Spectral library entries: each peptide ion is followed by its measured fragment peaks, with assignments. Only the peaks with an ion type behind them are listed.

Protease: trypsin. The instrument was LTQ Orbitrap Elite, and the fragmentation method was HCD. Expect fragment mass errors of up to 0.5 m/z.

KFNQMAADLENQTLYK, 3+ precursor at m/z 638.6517
906.5   1.00 = b8+
895.5   0.73 = y7+
766.5   0.65 = y6+
907.4   0.58 = b8+ isotope
310.2   0.45 = y2+
518.3   0.44 = b4+
896.5   0.39 = y7+ isotope
524.3   0.39 = y4+
720.5   0.36 = b6+
423.3   0.30 = y3+
649.3   0.29 = b5+
652.4   0.22 = y5+
1123.7   0.20 = y9+
791.4   0.19 = b7+
325.1   0.17 = b5++
721.5   0.17 = b6+ isotope
632.3   0.16 = b5-NH3+ or b11++
1019.5   0.16 = b9+
445.0   0.16 = b8-H2O++
501.3   0.13 = b4-NH3+ or b9-H2O++
1008.6   0.13 = y8+
ID confidence: 99%

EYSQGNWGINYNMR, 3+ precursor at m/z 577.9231
697.4   1.00 = y5+
698.3   0.46 = y5+ isotope
159.1   0.35 = W immonium
867.5   0.35 = y7+
583.3   0.33 = y4+
810.5   0.21 = y6+
868.5   0.20 = y7+ isotope
420.3   0.20 = y3+
680.3   0.19 = y5-NH3+
265.1   0.18 = a2+
811.4   0.10 = y6+ isotope
527.3   0.09 = y8++
175.1   0.09 = y1+
275.1   0.08 = b2-H2O+
362.2   0.08 = b3-H2O+
681.3   0.08 = y5-NH3+ isotope
403.3   0.08 = y3-NH3+
547.3   0.07 = b5-H2O+
ID confidence: 99%

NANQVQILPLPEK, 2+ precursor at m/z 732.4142
583.4   1.00 = y5+
373.2   0.89 = y3+
937.7   0.40 = y8+
696.5   0.37 = y6+
1036.7   0.35 = y9+
186.1   0.32 = b2+
428.3   0.26 = b4+
938.6   0.25 = y8+ isotope
809.6   0.22 = y7+
584.3   0.21 = y5+ isotope
129.1   0.21 = y1-H2O+
920.6   0.20 = y8-NH3+
300.1   0.17 = b3+
411.2   0.17 = b4-NH3+
527.2   0.17 = b5+
158.1   0.16 = a2+
1037.6   0.14 = y9+ isotope
147.1   0.14 = y1+
283.2   0.14 = b3-NH3+
1164.8   0.14 = y10+
697.5   0.12 = y6+ isotope
810.6   0.12 = y7+ isotope
276.1   0.10 = y2+
374.2   0.10 = y3+ isotope
510.3   0.10 = b5-NH3+
499.2   0.10 = a5+
751.3   0.09 = b7-NH3+
410.3   0.08 = b4-H2O+
ID confidence: 99%